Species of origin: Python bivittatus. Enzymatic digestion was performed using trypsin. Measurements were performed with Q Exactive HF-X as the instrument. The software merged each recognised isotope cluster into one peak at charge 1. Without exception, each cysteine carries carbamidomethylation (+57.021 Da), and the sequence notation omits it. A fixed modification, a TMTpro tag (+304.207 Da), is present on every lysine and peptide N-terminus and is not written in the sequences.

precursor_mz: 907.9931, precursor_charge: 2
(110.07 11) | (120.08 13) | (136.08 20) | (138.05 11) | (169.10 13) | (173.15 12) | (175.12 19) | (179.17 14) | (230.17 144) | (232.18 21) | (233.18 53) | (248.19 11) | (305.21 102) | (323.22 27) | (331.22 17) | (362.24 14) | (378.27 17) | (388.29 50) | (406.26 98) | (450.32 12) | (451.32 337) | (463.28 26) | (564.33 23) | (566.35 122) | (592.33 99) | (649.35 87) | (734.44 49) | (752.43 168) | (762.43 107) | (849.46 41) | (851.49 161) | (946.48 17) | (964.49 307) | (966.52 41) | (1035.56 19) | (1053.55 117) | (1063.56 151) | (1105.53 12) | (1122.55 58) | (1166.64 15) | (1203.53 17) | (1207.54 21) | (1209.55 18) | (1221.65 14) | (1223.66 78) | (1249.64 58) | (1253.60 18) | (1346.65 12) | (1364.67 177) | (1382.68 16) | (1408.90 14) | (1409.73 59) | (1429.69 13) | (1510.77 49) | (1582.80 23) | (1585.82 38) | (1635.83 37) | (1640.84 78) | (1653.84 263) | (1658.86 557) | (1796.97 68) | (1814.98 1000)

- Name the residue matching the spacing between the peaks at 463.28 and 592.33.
  Delta = 129.05; match: glutamate (E) (residue mass 129.04).

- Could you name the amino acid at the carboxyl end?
  Lysine (K).

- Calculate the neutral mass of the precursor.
  Neutral mass: 1813.972 Da; formula: (m/z − 1.00728) × 2.

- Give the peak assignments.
  451.32 -> y1 | 566.35 -> y2 | 752.43 -> y3 | 851.49 -> y4 | 966.52 -> y5 | 1053.55 -> y6 | 1166.64 -> y7 | 1223.66 -> y8 | 1409.73 -> y10 | 406.26 -> b1 | 463.28 -> b2 | 592.33 -> b3 | 649.35 -> b4 | 762.43 -> b5 | 849.46 -> b6 | 964.49 -> b7 | 1063.56 -> b8 | 1249.64 -> b9 | 1364.67 -> b10 | 946.48 -> b7-H2O | 1346.65 -> b10-H2O | 378.27 -> a1 | 564.33 -> a3 | 734.44 -> a5 | 1035.56 -> a8 | 1221.65 -> a9 | 1814.98 -> parent | 305.21 -> intact tag

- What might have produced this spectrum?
  TGEGISDVWDK
Match confidence: 0.99

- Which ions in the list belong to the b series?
  b1, b2, b3, b4, b5, b6, b7, b8, b9 and b10.

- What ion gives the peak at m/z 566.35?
  The signal at m/z 566.35 corresponds to y2, namely the last 2 residues (DK), charge 1+.